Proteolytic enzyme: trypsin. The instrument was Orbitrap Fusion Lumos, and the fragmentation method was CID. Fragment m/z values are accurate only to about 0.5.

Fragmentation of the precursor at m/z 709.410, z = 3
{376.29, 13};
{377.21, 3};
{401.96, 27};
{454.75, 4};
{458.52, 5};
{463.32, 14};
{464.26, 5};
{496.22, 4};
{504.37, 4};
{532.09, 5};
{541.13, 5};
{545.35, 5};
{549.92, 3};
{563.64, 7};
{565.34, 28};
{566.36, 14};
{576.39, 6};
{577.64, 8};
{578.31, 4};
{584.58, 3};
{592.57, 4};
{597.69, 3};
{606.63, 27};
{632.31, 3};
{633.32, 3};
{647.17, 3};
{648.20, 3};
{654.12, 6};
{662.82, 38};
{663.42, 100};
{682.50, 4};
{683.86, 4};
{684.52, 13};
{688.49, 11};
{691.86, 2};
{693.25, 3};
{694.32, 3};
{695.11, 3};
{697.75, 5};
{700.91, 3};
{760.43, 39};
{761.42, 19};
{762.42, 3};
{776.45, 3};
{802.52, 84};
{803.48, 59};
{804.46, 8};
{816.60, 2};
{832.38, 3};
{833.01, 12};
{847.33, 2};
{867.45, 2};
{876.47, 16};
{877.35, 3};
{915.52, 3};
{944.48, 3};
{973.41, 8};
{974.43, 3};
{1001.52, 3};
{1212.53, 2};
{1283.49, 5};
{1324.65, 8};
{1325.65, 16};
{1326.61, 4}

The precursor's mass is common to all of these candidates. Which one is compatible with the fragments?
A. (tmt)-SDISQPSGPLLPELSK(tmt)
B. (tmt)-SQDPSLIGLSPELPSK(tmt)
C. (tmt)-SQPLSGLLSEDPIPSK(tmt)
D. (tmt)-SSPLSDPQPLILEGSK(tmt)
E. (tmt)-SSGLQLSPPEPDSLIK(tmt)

Choose A, (tmt)-SDISQPSGPLLPELSK(tmt).

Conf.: 0.99
Explained peaks:
802.52,y5
760.43,b5
662.82,b11(2+)
401.96,y5(2+)
606.63,b10(2+)
761.42,b5 iso1
876.47,b15(2+)
463.32,y2
376.29,y1
688.49,y4-NH3
1324.65,b11
576.39,y3
464.26,y2 iso1
545.35,b3
683.86,y11(2+)
632.31,b4
377.21,y1 iso1
549.92,b9(2+)
1001.52,b8
944.48,b7
915.52,y6